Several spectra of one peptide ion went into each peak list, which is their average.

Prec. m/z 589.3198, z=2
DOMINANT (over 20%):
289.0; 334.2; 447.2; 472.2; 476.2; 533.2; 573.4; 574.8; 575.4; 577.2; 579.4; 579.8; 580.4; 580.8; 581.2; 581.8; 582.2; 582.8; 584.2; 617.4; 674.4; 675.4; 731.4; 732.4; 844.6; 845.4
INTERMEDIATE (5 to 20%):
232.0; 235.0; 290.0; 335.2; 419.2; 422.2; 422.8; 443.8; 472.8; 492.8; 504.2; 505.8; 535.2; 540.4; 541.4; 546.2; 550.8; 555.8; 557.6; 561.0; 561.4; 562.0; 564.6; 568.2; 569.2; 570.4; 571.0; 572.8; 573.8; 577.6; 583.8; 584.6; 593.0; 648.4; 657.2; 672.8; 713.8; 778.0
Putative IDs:
1. AYVLGGSQLGGR (firm)
Molecular formula: C51H84N16O16; Backbone bonds with an ion: 8 of 11; Source protein: Kelch-like protein 31 (klhl31, Q6Q7X9)
What each peak is: 232.0 y2, 289.0 y3, 617.4 y6, 674.4 y7, 731.4 y8, 844.6 y9, 235.0 b2, 334.2 b3, 447.2 b4, 504.2 b5, 561.4 b6, 648.4 b7, 419.2 a4, 732.4 y8 M+1, 845.4 y9 M+1

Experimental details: organism=Danio rerio. Acquired with CID fragmentation. Low-resolution MS/MS; allow 0.5 m/z on fragment masses.